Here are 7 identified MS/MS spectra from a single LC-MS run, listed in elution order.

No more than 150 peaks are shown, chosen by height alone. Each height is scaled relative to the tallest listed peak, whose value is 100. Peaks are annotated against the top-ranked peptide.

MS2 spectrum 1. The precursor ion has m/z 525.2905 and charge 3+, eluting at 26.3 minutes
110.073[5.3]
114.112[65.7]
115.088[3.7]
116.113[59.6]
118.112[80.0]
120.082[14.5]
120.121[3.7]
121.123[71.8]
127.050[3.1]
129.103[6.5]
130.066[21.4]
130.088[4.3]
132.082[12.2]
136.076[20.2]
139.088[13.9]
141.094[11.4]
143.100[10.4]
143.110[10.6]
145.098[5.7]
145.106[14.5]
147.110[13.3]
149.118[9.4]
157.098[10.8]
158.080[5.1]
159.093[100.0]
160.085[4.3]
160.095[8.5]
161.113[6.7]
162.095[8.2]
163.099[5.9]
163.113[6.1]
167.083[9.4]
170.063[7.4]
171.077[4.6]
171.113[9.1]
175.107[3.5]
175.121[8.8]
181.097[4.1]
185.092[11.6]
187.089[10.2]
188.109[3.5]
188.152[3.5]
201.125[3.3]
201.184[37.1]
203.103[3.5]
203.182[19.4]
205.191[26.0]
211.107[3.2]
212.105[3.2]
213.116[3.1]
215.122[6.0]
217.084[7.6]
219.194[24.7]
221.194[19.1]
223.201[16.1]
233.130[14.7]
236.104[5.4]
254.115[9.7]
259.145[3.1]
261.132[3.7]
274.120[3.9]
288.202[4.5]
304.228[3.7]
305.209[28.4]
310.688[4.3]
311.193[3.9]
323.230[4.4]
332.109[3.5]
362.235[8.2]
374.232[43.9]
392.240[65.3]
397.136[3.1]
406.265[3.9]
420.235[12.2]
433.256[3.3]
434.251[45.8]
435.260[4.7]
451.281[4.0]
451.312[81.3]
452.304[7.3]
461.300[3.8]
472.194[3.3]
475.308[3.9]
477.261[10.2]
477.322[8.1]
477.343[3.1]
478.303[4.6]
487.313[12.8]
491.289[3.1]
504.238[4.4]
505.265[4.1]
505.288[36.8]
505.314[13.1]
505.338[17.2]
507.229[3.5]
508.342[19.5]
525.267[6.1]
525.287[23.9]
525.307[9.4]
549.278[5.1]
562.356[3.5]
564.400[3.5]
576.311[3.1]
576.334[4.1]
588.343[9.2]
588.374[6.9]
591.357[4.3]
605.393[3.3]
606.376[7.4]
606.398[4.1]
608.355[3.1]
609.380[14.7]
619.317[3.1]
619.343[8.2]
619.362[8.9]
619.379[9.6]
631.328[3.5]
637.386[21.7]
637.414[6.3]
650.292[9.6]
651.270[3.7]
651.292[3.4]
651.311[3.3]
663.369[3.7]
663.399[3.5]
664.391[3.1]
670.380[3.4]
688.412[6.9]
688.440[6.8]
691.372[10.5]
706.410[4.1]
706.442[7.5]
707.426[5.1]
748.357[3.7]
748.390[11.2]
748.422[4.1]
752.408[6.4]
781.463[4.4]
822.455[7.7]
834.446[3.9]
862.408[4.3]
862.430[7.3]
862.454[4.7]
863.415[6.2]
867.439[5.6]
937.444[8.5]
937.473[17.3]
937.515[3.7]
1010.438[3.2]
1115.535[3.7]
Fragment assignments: {"451.312": "y1", "637.386": "y2", "752.408": "y3", "867.439": "y4", "392.240": "b1", "505.338": "b2", "606.376": "b3", "707.426": "b4", "822.455": "b5", "937.473": "b6", "310.688": "y2-NH3++", "487.313": "b2-H2O", "588.374": "b3-H2O", "332.109": "internal-TDD", "159.093": "imm(W)", "305.209": "cleaved tag", "114.112": "reporter ion", "116.113": "reporter ion", "118.112": "reporter ion", "120.121": "reporter ion", "160.095": "imm(W) M+1"}
Possible identities:
1) [+304.2054]-SITTDDWK[+304.2054] | 99%
PTMs: an iTRAQ 8-plex tag on the N-terminus and an iTRAQ 8-plex tag on K8; Calculated mass: 1572.8609 Da; Organism: Felis catus; Neutral mass: 1572.850 Da; Order not shown by the fragments: none

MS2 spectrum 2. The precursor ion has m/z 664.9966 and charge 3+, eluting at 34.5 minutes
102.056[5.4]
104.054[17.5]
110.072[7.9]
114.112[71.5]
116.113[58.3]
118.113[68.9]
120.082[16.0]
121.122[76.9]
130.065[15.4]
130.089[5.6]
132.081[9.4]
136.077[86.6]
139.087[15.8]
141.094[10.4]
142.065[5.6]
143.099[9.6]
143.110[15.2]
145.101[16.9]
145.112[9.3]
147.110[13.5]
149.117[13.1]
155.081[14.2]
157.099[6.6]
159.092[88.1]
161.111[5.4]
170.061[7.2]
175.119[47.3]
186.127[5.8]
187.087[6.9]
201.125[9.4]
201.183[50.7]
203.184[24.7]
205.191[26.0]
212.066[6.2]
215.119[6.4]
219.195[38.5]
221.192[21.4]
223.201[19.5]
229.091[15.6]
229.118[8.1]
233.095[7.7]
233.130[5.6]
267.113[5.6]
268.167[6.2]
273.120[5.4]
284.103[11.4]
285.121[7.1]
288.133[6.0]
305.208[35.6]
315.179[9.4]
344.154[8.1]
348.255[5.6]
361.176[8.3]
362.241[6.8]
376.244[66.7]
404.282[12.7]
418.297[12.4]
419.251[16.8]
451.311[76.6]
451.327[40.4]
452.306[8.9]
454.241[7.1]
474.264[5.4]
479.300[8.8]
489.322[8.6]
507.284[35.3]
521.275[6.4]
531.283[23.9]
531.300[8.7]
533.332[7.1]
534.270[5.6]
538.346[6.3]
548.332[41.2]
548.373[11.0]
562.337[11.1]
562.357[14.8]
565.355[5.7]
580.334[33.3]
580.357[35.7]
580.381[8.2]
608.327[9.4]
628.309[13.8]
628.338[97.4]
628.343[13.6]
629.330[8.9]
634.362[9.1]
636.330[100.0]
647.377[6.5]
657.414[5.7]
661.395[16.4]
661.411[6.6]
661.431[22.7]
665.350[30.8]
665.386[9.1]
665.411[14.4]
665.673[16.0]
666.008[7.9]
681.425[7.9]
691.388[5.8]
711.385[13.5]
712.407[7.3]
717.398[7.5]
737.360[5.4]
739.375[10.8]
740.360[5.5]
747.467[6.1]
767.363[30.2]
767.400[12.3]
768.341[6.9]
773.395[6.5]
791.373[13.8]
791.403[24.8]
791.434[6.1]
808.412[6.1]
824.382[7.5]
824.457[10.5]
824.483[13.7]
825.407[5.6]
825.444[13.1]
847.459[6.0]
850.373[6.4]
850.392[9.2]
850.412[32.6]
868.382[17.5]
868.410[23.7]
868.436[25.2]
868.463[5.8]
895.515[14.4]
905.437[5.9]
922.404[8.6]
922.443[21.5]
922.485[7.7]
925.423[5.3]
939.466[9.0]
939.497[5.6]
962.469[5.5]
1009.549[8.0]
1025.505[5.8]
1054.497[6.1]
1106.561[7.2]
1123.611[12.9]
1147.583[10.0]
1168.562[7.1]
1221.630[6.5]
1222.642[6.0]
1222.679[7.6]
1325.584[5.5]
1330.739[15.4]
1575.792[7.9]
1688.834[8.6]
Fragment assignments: {"451.311": "y1", "580.357": "y2", "711.385": "y3", "825.444": "y4", "939.466": "y5", "376.244": "b1", "507.284": "b2", "636.330": "b3", "767.363": "b4", "868.410": "b5", "1054.497": "b6", "562.357": "y2-H2O", "808.412": "y4-NH3", "922.443": "y5-NH3", "850.412": "b5-H2O", "348.255": "a1", "479.300": "a2", "608.327": "a3", "104.054": "imm(M)", "159.092": "imm(W)", "305.208": "cleaved tag", "114.112": "reporter ion", "116.113": "reporter ion", "118.113": "reporter ion", "121.122": "reporter ion"}
Possible identities:
1) [+304.2054]-AMEMTWNNMEK[+304.2054] | 99%
PTMs: an iTRAQ 8-plex tag on the N-terminus and an iTRAQ 8-plex tag on K11; Calculated mass: 1991.9728 Da; Organism: Felis catus; Neutral mass: 1991.968 Da; Order not shown by the fragments: none

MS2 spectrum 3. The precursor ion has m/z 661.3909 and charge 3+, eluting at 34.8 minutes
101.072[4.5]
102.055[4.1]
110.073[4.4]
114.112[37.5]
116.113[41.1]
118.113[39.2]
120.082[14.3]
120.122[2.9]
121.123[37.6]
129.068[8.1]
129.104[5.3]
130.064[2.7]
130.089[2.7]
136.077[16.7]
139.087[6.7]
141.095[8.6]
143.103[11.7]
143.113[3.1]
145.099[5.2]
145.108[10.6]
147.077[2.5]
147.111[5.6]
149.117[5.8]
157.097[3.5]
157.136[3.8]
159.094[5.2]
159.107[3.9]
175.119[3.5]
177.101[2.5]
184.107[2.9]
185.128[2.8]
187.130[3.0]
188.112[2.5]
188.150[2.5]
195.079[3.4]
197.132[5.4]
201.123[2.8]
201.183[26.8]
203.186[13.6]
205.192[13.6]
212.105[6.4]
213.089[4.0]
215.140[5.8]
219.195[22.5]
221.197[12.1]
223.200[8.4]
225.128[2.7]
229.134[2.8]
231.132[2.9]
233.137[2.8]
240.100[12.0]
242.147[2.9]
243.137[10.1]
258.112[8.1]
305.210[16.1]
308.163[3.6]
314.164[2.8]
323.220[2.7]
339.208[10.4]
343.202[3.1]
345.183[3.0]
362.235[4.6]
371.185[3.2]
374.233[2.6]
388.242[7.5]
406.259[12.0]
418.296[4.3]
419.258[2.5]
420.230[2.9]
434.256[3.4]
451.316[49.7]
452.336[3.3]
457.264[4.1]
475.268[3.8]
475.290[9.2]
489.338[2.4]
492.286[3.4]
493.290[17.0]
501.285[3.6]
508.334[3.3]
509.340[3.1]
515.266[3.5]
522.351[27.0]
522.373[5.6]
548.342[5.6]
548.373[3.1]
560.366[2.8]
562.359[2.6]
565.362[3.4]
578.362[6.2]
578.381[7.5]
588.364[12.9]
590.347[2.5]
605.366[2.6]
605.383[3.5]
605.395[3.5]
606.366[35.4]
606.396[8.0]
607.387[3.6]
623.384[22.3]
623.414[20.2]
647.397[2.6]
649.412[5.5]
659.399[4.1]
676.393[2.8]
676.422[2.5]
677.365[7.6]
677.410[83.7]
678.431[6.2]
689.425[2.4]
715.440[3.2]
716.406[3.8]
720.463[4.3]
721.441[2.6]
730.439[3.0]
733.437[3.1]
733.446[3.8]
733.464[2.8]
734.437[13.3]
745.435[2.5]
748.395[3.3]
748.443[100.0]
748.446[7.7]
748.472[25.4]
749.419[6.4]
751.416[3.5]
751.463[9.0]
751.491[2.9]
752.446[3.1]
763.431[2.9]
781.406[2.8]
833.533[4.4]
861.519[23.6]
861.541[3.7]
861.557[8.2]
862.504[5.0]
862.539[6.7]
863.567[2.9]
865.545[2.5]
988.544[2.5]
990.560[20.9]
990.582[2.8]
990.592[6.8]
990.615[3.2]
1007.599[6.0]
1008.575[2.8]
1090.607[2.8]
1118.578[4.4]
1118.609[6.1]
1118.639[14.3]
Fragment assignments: {"451.316": "y1", "522.351": "y2", "623.414": "y3", "751.463": "y4", "745.435": "y11++", "406.259": "b1", "493.290": "b2", "606.366": "b3", "677.410": "b4", "748.446": "b5", "861.541": "b6", "990.592": "b7", "1118.639": "b8", "605.395": "y3-H2O", "733.446": "y4-H2O", "734.437": "y4-NH3", "475.290": "b2-H2O", "588.364": "b3-H2O", "659.399": "b4-H2O", "730.439": "b5-H2O", "578.381": "a3", "649.412": "a4", "833.533": "a6", "101.072": "imm(Q)", "102.055": "imm(E)", "305.210": "cleaved tag", "114.112": "reporter ion", "116.113": "reporter ion", "118.113": "reporter ion", "120.122": "reporter ion", "121.123": "reporter ion"}
Possible identities:
1) [+304.2054]-TSLAALEQIQTAK[+304.2054] | 99%
PTMs: an iTRAQ 8-plex tag on the N-terminus and an iTRAQ 8-plex tag on K13; Calculated mass: 1981.1669 Da; Organism: Felis catus; Neutral mass: 1981.151 Da; Order not shown by the fragments: none

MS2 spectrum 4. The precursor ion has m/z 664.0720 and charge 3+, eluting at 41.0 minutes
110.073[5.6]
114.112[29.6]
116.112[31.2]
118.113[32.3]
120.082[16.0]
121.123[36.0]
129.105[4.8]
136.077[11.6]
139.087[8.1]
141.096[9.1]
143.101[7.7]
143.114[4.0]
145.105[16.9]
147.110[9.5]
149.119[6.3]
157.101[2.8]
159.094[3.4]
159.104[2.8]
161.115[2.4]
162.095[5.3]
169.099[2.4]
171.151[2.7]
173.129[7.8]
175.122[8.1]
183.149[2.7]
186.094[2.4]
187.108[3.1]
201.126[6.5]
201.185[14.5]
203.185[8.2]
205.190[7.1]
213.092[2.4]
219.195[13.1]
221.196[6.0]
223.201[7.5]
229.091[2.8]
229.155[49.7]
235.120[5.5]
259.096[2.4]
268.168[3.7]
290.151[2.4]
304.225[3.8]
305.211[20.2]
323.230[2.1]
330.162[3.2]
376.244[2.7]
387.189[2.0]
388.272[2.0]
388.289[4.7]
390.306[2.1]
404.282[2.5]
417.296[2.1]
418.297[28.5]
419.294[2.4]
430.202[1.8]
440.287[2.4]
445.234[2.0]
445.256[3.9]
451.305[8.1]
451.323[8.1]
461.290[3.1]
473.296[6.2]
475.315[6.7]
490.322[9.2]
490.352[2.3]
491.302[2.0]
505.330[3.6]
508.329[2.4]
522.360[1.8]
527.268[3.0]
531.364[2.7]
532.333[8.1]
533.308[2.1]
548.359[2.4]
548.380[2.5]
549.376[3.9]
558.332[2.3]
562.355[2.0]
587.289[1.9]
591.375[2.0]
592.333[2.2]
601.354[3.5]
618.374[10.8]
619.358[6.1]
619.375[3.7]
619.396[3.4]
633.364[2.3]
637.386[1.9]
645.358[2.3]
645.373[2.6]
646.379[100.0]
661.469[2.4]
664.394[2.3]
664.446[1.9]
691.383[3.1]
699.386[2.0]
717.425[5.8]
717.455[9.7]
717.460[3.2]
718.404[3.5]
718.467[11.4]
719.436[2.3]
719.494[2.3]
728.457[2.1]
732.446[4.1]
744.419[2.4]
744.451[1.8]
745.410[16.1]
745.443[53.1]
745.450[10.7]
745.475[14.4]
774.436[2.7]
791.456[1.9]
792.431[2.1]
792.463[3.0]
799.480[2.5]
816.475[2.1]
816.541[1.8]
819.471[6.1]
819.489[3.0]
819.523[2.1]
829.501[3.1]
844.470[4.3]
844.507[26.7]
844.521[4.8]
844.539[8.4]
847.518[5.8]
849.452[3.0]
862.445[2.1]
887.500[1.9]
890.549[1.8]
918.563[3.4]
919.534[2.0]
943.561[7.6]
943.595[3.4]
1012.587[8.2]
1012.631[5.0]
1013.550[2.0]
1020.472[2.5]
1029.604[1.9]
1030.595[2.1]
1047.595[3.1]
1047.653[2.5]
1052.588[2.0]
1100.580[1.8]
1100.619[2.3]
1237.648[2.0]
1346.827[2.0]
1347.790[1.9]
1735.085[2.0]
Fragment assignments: {"229.155": "y2", "718.467": "y4", "847.518": "y5", "1047.653": "y7", "418.297": "b1", "475.315": "b2", "532.333": "b3", "646.379": "b4", "745.450": "b5", "844.521": "b6", "943.595": "b7", "829.501": "y5-H2O", "943.561": "y6-NH3", "1029.604": "y7-H2O", "1030.595": "y7-NH3", "390.306": "a1", "717.455": "a5", "229.091": "internal-GGN", "387.189": "internal-SLEG", "619.375": "internal-EGK[+304.2054]", "305.211": "cleaved tag", "114.112": "reporter ion", "116.112": "reporter ion", "118.113": "reporter ion", "121.123": "reporter ion"}
Possible identities:
1) [+304.2054]-LGGNVVVSLEGK[+304.2054]PL | 99%
PTMs: an iTRAQ 8-plex tag on the N-terminus and an iTRAQ 8-plex tag on K12; Calculated mass: 1989.2084 Da; Organism: Felis catus; Neutral mass: 1989.194 Da; Order not shown by the fragments: S8-L9, G11-K12, P13-L14

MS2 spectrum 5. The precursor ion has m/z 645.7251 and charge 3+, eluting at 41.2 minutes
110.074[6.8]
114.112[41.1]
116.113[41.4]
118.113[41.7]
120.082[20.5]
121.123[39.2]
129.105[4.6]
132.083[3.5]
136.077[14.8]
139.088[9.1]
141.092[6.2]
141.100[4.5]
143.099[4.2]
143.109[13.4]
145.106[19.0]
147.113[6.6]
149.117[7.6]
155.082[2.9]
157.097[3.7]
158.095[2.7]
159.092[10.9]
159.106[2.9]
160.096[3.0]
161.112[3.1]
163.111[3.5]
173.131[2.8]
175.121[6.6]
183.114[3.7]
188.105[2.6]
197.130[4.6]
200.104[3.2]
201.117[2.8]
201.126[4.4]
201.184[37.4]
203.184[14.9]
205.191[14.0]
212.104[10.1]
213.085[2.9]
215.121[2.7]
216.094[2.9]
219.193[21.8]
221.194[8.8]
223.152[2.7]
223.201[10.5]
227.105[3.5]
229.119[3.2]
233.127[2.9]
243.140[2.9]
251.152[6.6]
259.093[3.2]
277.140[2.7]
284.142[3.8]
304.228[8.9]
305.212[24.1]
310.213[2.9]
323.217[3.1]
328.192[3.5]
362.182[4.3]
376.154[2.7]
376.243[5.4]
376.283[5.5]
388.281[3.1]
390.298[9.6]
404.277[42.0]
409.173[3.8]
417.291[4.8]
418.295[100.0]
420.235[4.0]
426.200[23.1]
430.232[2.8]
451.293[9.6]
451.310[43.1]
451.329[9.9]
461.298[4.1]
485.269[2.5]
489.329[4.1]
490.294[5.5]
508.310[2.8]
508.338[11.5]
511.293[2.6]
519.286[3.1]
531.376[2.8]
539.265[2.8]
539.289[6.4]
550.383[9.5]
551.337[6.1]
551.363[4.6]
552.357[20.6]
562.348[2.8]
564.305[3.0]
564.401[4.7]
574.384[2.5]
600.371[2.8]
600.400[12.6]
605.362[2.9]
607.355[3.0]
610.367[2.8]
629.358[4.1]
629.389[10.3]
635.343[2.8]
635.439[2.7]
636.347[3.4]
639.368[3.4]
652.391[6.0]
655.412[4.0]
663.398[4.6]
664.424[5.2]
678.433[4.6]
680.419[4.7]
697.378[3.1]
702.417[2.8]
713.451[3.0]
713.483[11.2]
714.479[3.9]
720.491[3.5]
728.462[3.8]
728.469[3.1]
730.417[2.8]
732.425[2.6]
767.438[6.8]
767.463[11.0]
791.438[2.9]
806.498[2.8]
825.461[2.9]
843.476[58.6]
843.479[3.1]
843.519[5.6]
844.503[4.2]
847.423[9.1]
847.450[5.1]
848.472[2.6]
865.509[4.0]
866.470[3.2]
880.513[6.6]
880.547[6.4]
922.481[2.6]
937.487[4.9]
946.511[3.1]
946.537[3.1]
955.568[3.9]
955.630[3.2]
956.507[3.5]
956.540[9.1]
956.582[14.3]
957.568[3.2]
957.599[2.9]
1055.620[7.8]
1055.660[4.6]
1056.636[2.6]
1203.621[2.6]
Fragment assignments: {"451.310": "y1", "552.357": "y2", "680.419": "y3", "767.463": "y4", "880.547": "y5", "418.295": "b1", "629.389": "b3", "728.462": "b4", "843.479": "b5", "956.582": "b6", "1055.660": "b7", "663.398": "y3-NH3", "825.461": "b5-H2O", "390.298": "a1", "305.212": "cleaved tag", "114.112": "reporter ion", "116.113": "reporter ion", "118.113": "reporter ion", "121.123": "reporter ion"}
Possible identities:
1) [+304.2054]-LPNVDLVLSQTK[+304.2054] | 99%
PTMs: an iTRAQ 8-plex tag on the N-terminus and an iTRAQ 8-plex tag on K12; Calculated mass: 1934.1662 Da; Organism: Felis catus; Neutral mass: 1934.153 Da; Order not shown by the fragments: P2-N3

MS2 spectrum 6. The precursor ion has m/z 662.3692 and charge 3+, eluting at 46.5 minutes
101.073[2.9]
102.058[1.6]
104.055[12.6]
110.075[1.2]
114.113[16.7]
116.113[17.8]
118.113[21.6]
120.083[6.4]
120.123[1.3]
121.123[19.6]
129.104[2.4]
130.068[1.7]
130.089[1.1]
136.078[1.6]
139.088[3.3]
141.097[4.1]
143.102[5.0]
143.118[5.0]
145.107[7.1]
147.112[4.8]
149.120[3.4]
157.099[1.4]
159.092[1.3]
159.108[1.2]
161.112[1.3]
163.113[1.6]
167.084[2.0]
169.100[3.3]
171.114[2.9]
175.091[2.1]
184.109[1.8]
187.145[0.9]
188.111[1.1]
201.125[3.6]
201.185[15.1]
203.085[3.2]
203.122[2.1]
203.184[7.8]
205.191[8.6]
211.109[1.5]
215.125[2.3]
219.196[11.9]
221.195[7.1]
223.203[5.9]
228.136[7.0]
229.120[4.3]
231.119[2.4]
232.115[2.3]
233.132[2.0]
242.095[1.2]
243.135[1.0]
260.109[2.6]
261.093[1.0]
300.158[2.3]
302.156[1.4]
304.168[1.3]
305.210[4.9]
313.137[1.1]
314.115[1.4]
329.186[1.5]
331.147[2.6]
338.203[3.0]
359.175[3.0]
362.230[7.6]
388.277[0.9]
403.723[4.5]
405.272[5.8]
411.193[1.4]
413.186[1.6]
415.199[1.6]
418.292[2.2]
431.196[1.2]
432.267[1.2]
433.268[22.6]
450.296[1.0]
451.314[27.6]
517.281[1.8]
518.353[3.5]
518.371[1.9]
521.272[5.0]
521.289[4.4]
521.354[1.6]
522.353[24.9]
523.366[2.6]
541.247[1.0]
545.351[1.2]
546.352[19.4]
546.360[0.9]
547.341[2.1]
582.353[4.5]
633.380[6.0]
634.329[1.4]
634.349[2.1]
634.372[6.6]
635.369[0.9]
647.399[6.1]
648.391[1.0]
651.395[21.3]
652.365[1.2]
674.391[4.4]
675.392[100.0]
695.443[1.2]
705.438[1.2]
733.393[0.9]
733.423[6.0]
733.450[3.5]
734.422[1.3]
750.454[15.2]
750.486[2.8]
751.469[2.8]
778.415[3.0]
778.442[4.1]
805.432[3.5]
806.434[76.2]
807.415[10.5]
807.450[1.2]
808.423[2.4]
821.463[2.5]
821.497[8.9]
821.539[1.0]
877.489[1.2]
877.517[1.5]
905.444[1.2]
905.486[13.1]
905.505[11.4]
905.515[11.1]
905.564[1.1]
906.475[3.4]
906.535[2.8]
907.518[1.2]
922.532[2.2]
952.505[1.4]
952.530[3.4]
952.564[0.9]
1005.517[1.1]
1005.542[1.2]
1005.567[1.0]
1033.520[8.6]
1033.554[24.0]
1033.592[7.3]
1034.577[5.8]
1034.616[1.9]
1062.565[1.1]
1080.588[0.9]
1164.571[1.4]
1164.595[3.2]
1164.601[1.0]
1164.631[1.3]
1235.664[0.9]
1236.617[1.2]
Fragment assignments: {"451.314": "y1", "522.353": "y2", "651.395": "y3", "750.454": "y4", "821.497": "y5", "952.530": "y6", "1080.588": "y7", "362.230": "b1", "433.268": "b2", "546.352": "b3", "675.392": "b4", "806.434": "b5", "905.505": "b6", "1033.554": "b7", "1164.595": "b8", "633.380": "y3-H2O", "634.372": "y3-NH3", "733.423": "y4-NH3", "1062.565": "y7-H2O", "405.272": "a2", "518.353": "a3", "647.399": "a4", "778.442": "a5", "1005.567": "a7", "203.085": "internal-MA", "359.175": "internal-MVQ", "305.210": "cleaved tag", "114.113": "reporter ion", "116.113": "reporter ion", "118.113": "reporter ion", "734.422": "y4-NH3 M+1"}
Possible identities:
1) [+304.2054]-GALEMVQMAVEAK[+304.2054] | 99%
PTMs: an iTRAQ 8-plex tag on the N-terminus and an iTRAQ 8-plex tag on K13; Calculated mass: 1984.0947 Da; Organism: Felis catus; Neutral mass: 1984.086 Da; Order not shown by the fragments: none

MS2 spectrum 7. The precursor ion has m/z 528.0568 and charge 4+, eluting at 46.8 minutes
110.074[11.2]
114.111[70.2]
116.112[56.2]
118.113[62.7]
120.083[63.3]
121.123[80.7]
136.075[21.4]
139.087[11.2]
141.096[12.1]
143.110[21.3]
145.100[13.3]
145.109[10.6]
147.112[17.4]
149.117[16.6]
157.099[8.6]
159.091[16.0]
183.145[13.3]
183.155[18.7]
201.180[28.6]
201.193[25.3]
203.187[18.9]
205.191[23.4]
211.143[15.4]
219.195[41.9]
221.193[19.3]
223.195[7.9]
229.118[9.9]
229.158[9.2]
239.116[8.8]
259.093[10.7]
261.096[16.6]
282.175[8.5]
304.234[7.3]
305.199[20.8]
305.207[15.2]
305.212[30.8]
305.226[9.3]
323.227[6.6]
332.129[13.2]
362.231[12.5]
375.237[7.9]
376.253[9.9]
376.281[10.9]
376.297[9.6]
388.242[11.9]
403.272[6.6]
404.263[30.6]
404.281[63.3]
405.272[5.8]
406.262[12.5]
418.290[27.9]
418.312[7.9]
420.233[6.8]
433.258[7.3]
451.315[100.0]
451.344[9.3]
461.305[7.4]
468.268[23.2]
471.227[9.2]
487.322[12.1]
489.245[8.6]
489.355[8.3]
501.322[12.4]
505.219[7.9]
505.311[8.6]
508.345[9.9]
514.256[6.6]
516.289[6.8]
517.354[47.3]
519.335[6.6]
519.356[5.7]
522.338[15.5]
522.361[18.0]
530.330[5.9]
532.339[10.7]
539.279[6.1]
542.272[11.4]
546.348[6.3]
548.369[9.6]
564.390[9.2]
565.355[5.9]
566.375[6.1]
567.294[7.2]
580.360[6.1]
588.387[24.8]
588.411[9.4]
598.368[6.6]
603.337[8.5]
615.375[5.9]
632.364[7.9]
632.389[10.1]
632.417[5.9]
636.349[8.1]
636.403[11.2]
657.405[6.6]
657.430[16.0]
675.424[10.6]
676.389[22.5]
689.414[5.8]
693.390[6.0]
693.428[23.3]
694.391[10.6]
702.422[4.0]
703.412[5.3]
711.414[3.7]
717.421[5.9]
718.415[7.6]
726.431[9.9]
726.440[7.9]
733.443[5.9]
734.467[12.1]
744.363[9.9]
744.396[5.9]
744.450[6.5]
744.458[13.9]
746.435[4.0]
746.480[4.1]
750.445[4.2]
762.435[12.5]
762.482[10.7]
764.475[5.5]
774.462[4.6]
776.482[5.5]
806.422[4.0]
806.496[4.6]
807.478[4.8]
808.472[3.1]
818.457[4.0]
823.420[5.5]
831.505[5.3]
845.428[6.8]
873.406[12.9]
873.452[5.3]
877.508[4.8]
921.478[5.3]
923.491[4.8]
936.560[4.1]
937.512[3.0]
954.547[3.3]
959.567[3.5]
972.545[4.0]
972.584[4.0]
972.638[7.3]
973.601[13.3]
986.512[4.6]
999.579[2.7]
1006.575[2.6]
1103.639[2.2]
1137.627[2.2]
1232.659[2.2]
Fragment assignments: {"451.315": "y1", "522.361": "y2", "636.403": "y3", "693.428": "y4", "806.496": "y5", "1006.575": "y7", "1137.627": "y8", "404.281": "b1", "588.411": "b3", "675.424": "b4", "762.482": "b5", "1103.639": "b8", "676.389": "y4-NH3", "657.430": "b4-H2O", "744.458": "b5-H2O", "376.281": "a1", "332.129": "internal-MEA", "542.272": "internal-PIMEA", "114.111": "reporter ion", "116.112": "reporter ion", "118.113": "reporter ion", "121.123": "reporter ion"}
Possible identities:
1) [+304.2054]-VLASSPIMEAIGNAK[+304.2054] | 99%
PTMs: an iTRAQ 8-plex tag on the N-terminus and an iTRAQ 8-plex tag on K15; Calculated mass: 2108.2125 Da; Neutral mass: 2108.198 Da; Order not shown by the fragments: L2-A3, P6-I7, E9-A10

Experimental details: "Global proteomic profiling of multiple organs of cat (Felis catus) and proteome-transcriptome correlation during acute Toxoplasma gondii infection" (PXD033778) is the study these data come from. The sample was taken from Felis catus. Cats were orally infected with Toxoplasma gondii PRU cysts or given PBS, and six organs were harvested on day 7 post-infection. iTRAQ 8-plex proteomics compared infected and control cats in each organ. Conditions of this sample: time: 7 days post-infection. Protease used: trypsin. Instrument used: TripleTOF 5600.